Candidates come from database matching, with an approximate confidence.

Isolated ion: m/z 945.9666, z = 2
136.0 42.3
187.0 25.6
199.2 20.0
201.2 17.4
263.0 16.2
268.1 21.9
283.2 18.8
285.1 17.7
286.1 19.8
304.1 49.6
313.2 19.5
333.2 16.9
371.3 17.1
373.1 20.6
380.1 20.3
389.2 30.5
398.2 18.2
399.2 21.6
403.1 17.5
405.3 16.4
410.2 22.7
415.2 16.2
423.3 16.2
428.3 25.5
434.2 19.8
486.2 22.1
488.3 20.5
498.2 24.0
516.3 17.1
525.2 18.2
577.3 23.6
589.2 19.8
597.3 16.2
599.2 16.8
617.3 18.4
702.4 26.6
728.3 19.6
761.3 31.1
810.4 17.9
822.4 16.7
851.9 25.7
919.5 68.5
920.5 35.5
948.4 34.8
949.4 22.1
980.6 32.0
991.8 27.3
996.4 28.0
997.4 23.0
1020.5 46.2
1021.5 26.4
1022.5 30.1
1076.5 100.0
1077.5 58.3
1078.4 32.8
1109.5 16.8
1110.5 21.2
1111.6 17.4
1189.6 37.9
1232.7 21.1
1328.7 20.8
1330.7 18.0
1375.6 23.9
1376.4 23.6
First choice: STDIVADIGAGTGYFTFR 90%
Mods: none | Calculated monoisotopic mass: 1889.9159 Da | Share of listed intensity explained: 37% | Source protein: Methyltransferase type 11 (Tery_2150, Q113E0) | Position in protein: 96-113 | Residues the ladder does not order: S1-T2, I4-V5, A6-D7, G9-A10, G11-F15, T16-R18
Annotated peaks:
- 423.3: y3 +TFR
- 948.4: y8
- 1076.5: y10 +GA
- 1189.6: y11 +I
- 1375.6: y13 +AD
- 851.9: y16^2+ +DIV
- 304.1: b3 +STD
- 516.3: b5 +IV
- 702.4: b7 +AD
- 405.3: y3-18
- 286.1: b3-18
- 399.2: b4-18
- 498.2: b5-18
- 389.2: a4
- 488.3: a5
- 136.0: Imm-Y
- 949.4: y8 M+1
- 1077.5: y10 M+1
- 1376.4: y13 M+1

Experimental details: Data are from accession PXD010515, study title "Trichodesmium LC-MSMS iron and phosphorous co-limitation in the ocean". Sample organism: Trichodesmium erythraeum IMS101. Conditions of this sample: strain: IMS101. Proteolytic enzyme: trypsin. The spectra were recorded on Orbitrap Fusion. Low-resolution MS/MS; allow 0.5 m/z on fragment masses.